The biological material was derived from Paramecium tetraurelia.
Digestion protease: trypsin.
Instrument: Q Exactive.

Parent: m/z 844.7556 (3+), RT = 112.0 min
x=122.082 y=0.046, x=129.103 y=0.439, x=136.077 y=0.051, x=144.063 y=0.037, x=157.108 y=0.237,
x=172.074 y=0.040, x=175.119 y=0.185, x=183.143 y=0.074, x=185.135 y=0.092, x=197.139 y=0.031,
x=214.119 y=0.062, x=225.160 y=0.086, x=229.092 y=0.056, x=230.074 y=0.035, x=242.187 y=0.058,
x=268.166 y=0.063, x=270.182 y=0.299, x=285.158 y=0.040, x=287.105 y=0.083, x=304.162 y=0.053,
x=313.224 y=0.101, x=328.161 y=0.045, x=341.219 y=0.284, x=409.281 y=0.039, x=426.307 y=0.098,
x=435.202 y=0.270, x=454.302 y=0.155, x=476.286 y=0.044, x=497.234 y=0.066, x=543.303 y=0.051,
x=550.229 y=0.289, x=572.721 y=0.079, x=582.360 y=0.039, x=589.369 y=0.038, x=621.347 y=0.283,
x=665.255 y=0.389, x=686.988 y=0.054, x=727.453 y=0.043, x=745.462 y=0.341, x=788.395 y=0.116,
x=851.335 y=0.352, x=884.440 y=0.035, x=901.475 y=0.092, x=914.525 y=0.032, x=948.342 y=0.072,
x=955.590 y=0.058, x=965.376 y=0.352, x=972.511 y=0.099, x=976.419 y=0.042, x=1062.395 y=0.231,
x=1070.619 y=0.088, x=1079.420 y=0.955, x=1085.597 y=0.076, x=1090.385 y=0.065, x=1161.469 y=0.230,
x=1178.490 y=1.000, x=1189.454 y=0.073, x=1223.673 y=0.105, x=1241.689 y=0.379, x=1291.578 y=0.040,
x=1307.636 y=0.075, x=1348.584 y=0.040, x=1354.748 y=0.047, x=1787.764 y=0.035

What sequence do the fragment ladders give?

Precursor (3+) at m/z 844.7556: neutral mass 2531.245 Da.

y-ion series, C-terminus onward, starting at 19.018 (water plus a proton):
y1 175.119: +156.101 = R
y2 304.162: +129.043 = E
y3 435.202: +131.040 = M
y4 550.229: +115.027 = D
y5 665.255: +115.026 = D
y6 851.335: +186.080 = W
y7 965.376: +114.041 = N
y8 1079.420: +114.044 = N
y9 1178.490: +99.070 = V
y10 1291.578: +113.088 = L/I
y11 1348.584: +57.006 = G
From the last y ion up to MH+: 1183.67 = unidentified residues

Reading from the N-terminal end, the b series starts at a proton (1.007):
b(n) 270.182: +269.175 = tentatively L/I + R, order unknown
b(n) 341.219: +71.037 = A
b(n) 454.302: +113.083 = L/I
b(n) 745.462: +291.160 = tentatively K + Y, order unknown
b(n) 955.590: +210.128 = tentatively L/I + P, order unknown
b(n) 1070.619: +115.029 = D
b(n) 1241.689: +171.070 = tentatively G + N, order unknown

From b 1070.619, y 1348.584 and the neutral mass: 114.06 = N

Putting the steps together: [269.175]AL[291.160][210.128]DNGLVNNWDDMER. This is not a full sequence. I and L are not distinguished.

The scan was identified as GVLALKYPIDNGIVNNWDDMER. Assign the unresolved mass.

GVL weighs 269.174, for the gap of 269.175.
KY weighs 291.158, for the gap of 291.160.
PI weighs 210.137, for the gap of 210.128.
Its calculated mass is 2531.248 Da, and the precursor gives 2531.245.

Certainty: 99%
Ion assignments:
175.119 y(1)
304.162 y(2)
435.202 y(3)
550.229 y(4)
665.255 y(5)
851.335 y(6)
965.376 y(7)
1079.420 y(8)
1178.490 y(9)
1291.578 y(10)
1348.584 y(11)
270.182 b(3)
341.219 b(4)
454.302 b(5)
745.462 b(7)
955.590 b(9)
1070.619 b(10)
1241.689 b(12)
621.347 b(12)^2+
157.108 y(1)-H2O
948.342 y(7)-NH3
1062.395 y(8)-NH3
1161.469 y(9)-NH3
727.453 b(7)-H2O
1223.673 b(12)-H2O
129.103 a(2)
242.187 a(3)
313.224 a(4)
426.307 a(5)
214.119 int VN
229.092 int NN
285.158 int NGI
328.161 int VNN
476.286 int ALKY
497.234 int PIDNG
136.077 imm Y